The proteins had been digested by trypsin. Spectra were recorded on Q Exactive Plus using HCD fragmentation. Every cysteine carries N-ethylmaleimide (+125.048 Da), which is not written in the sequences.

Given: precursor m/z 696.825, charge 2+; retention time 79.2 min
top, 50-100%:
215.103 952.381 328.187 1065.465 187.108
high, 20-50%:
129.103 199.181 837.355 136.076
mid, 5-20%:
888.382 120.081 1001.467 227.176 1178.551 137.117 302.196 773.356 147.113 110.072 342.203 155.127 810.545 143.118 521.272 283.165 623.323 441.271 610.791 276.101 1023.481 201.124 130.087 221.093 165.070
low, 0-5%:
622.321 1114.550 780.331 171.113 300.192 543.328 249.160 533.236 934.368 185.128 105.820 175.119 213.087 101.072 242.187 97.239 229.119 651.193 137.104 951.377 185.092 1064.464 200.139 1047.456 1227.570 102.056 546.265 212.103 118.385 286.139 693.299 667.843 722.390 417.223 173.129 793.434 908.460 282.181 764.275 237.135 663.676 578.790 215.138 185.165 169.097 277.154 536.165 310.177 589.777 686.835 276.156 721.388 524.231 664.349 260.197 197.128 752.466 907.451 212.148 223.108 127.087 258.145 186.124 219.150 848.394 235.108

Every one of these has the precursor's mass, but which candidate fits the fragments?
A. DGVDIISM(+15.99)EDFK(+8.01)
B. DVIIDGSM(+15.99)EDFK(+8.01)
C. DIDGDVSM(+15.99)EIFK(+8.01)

Option B, DVIIDGSM(+15.99)EDFK(+8.01). Tally of matched b and y ions: 7 for A, 15 for B and 3 for C.

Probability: 0.99
Annotated peaks: y1 155.127; y2 302.196; y3 417.223; y4 546.265; y5 693.299; y6 780.331; y7 837.355; y8 952.381; y9 1065.465; y9++ 533.236; y10 1178.551; y10++ 589.777; b2 215.103; b3 328.187; b4 441.271; y1-H2O 137.117; y7-CH4SO 773.356; y8-CH4SO 888.382; y8-H2O 934.368; y9-CH4SO 1001.467; y9-H2O 1047.456; y9-H2O++ 524.231; y10-CH4SO 1114.550; b3-H2O 310.177; a2 187.108; a3 300.192; internal II-CO 199.181; internal ID-CO 201.124; internal II 227.176; internal ID 229.119; internal IDG 286.139; internal IID 342.203; imm. E 102.056; imm. F 120.081